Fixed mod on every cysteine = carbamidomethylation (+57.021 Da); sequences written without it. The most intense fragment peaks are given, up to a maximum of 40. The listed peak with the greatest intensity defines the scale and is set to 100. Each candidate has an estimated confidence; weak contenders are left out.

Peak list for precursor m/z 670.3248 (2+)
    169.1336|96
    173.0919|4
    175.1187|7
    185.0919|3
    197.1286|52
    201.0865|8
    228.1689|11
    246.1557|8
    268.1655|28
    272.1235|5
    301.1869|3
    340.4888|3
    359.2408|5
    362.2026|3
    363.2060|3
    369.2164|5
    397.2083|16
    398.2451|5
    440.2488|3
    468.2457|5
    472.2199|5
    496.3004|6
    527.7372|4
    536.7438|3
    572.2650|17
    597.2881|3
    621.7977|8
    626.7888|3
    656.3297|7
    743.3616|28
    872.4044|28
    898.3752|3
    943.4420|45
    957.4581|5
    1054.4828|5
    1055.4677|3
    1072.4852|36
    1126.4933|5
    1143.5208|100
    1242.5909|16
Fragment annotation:
y10 1143.52
a2 169.13
b2 197.13
y8 943.44
y9 1072.49
y6 743.36
b3 268.17
y7 872.40
y10²⁺ 572.27
b4 397.21
y11 1242.59
y2 246.16
y11²⁺ 621.80
internal AE 201.09
y1 175.12
y5 656.33
y4 496.30
b5 468.25
y10-NH3 1126.49
y8²⁺ 472.22
internal AEA 272.12
a4 369.22
y3 359.24
y9-H2O 1054.48
y9-H2O²⁺ 527.74
internal AE-CO 173.09
a5 440.25
y9-NH3 1055.47
b6 597.29
y9²⁺ 536.74
Top candidate: PVAEAESCHLAR 99%
Modifications: only the fixed ones
Mass error: +0.0 ppm
Intensity explained: 93%
Source protein: Lactotransferrin (LTF, O77811)
Species: Equus caballus
Neutral mass: 1338.635 Da

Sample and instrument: Species: Equus caballus. The proteins underwent trypsin digestion. MS/MS on Q Exactive HF, fragmentation by HCD.